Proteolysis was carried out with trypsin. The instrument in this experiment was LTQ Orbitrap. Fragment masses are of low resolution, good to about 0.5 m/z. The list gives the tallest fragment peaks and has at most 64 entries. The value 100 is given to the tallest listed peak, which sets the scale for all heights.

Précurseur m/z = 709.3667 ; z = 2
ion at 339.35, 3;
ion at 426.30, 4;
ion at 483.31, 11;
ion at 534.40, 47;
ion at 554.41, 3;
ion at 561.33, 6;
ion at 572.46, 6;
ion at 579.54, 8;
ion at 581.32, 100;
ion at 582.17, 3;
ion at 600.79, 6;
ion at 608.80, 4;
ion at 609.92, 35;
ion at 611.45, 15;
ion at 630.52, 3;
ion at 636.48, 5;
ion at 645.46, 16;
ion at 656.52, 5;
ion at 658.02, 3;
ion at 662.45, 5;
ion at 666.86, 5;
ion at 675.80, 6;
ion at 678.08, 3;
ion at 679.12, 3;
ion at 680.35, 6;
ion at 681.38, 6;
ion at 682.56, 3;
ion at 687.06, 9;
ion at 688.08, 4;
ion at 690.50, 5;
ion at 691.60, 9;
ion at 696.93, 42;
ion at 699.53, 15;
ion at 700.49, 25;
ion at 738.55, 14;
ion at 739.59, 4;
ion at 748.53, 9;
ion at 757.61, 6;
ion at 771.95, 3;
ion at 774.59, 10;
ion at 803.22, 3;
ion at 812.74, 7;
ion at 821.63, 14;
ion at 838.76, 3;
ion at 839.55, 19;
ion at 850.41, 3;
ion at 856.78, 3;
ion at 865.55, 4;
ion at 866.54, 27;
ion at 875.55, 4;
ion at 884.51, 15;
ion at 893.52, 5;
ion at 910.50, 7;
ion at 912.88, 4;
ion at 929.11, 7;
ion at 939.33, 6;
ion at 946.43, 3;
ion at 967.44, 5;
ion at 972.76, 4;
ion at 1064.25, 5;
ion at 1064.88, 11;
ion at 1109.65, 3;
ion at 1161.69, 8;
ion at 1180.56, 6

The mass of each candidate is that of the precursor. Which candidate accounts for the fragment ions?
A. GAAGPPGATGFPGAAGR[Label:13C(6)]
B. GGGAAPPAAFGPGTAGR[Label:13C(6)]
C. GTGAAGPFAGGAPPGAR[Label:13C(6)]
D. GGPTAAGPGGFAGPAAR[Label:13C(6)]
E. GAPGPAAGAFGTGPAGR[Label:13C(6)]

The answer is A, GAAGPPGATGFPGAAGR[Label:13C(6)]. In terms of matched b and y ions, the counts are 16 for A, 5 for B, 3 for C, 1 for D and 6 for E.

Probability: 99%
Fragment annotation: 534.40 is y6, 681.38 is y7, 738.55 is y8, 839.55 is y9, 910.50 is y10, 1161.69 is y13, 581.32 is y13²⁺, 609.92 is y14²⁺, 645.46 is y15²⁺, 680.35 is b9, 884.51 is b11, 1109.65 is b14, 893.52 is y10-NH3, 561.33 is b8-H2O, 662.45 is b9-H2O, 866.54 is b11-H2O, 700.49 is prec-H2O²⁺, 682.56 is y7+i, 739.59 is y8+i